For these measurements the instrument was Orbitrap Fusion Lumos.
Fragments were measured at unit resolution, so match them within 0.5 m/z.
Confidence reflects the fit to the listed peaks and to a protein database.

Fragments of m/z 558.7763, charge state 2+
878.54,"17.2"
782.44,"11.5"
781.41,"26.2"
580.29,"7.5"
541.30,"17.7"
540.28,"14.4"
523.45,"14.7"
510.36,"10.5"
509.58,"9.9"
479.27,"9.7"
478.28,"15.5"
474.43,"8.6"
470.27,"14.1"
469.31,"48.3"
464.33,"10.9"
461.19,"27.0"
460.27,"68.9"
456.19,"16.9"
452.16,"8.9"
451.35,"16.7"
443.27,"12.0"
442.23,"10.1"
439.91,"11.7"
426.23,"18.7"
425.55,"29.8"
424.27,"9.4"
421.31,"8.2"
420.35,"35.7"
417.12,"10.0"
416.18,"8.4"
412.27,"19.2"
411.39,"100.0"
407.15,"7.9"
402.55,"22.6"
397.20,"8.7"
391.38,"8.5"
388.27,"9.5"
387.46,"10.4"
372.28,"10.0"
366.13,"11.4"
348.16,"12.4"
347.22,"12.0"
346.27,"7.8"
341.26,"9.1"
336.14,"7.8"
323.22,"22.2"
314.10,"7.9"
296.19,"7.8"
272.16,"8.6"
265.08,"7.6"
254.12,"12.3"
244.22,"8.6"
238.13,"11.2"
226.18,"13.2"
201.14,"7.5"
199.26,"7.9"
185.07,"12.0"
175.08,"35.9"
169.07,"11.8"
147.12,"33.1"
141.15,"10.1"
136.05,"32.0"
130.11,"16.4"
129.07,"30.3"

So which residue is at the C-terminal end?
Lysine, symbol K.

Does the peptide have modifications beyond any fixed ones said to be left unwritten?
Modified: yes (phosphorylation on S3).

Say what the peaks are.
y1 at 147.12, y3 at 372.28, y4 at 469.31, y7 at 781.41, y7(2+) at 391.38, y9(2+) at 523.45, b2 at 169.07, b3 at 336.14, y1-18 at 129.07, y4-18 at 451.35, y5-17 at 580.29, b3-98 at 238.13, a2 at 141.15, y4 iso1 at 470.27, y7 iso1 at 782.44

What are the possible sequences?
APS[Phospho]PSQPPKK (98%)

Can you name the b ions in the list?
b2 and b3.

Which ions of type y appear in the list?
y1, y3, y4, y7 and y9.